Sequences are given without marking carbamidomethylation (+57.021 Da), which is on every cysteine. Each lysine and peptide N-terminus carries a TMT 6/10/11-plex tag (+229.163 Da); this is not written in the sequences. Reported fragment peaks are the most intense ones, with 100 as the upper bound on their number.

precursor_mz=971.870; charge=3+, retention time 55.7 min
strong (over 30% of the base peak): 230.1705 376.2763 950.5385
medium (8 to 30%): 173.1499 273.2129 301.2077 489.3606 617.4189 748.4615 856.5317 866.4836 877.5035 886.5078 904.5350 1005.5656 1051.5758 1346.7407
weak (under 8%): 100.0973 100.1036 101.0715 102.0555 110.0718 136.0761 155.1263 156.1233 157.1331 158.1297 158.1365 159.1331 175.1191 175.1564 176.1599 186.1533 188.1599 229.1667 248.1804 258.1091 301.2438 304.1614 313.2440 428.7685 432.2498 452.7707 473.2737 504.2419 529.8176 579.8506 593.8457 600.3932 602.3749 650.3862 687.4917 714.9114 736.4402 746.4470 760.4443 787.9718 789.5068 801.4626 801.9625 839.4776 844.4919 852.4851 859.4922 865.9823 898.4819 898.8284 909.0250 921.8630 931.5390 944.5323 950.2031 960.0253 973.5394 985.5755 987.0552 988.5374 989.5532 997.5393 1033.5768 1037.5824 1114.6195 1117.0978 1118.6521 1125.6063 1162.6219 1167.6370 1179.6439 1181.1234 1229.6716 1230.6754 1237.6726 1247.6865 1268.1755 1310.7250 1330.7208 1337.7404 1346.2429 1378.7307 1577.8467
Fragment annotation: 376.2763 -> y1+ | 489.3606 -> y2+ | 617.4189 -> y3+ | 748.4615 -> y4+ | 877.5035 -> y5+ | 1005.5656 -> y6+ | 1118.6521 -> y7+ | 1247.6865 -> y8+ | 301.2077 -> b1+ | 432.2498 -> b2+ | 789.5068 -> b3+ | 904.5350 -> b4+ | 452.7707 -> b4++ | 1033.5768 -> b5+ | 1162.6219 -> b6+ | 760.4443 -> b7++ | 898.4819 -> b9++ | 600.3932 -> y3-NH3+ | 859.4922 -> y5-H2O+ | 988.5374 -> y6-NH3+ | 1229.6716 -> y8-H2O+ | 1330.7208 -> y9-CH4SO+ | 273.2129 -> a1+ | 950.5385 -> prec-CH4SO+++ | 101.0715 -> imm Q | 102.0555 -> imm E | 230.1705 -> cleaved tag | 1230.6754 -> y8-H2O+ 13C
Call: AMKDEEKM[Oxidation]ELQEMQLK, 99%
Modified residues: oxidation on M8 | Chemical formula: C114[13C]16H221N25[15N]4O38S3 | Calculated mass: 2912.5833 Da | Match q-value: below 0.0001 | Protein: Tropomyosin beta chain (Tpm2, P58774) | Organism: Mus musculus | Order taken from the database: none

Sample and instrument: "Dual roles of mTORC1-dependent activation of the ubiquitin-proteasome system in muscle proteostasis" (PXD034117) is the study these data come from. This one is from Mus musculus. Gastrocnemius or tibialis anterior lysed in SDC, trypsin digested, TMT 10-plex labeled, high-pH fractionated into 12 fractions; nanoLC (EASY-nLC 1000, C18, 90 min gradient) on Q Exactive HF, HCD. The sample: material: skeletal muscle. The proteins underwent trypsin digestion. The mass spectrometer used for acquisition was Q Exactive HF.